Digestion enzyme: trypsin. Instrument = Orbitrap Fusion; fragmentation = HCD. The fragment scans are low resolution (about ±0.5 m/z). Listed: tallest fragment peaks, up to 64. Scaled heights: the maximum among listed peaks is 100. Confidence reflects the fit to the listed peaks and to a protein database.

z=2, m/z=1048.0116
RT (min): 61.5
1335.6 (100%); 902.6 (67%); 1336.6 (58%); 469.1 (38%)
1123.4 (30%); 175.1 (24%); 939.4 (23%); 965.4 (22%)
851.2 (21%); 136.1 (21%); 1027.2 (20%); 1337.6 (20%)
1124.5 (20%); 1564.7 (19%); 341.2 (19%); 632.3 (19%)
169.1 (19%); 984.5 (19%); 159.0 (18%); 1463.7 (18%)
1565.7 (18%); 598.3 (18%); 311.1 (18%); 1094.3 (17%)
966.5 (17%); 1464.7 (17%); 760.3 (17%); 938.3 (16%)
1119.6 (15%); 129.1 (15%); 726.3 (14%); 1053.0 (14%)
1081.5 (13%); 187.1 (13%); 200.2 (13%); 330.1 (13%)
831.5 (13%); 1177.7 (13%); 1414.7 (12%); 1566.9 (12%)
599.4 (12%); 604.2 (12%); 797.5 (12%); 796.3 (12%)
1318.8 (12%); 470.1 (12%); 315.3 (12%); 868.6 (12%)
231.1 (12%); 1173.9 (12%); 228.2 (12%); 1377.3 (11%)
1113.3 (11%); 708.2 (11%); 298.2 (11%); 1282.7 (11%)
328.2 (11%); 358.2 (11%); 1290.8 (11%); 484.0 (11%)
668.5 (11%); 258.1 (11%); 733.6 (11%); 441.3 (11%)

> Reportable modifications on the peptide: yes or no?
The answer is no.

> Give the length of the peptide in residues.
19 residues long.

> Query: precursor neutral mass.
Applying (m/z − 1.00728) × 2 yields 2094.009 Da.

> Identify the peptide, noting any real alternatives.
GAYPGWQPDANSPVMHLVR (99%)

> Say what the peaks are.
m/z 175.1: y1
m/z 938.3: y8
m/z 1123.4: y10
m/z 1335.6: y12
m/z 668.5: y12^2
m/z 1463.7: y13
m/z 902.6: y16^2
m/z 129.1: b2
m/z 632.3: b6
m/z 760.3: b7
m/z 604.2: a6
m/z 136.1: imm Y
m/z 159.0: imm W
m/z 1124.5: y10 iso1
m/z 1336.6: y12 iso1
m/z 1464.7: y13 iso1

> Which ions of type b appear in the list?
b2, b6 and b7.

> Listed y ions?
y1, y8, y10, y12, y13 and y16.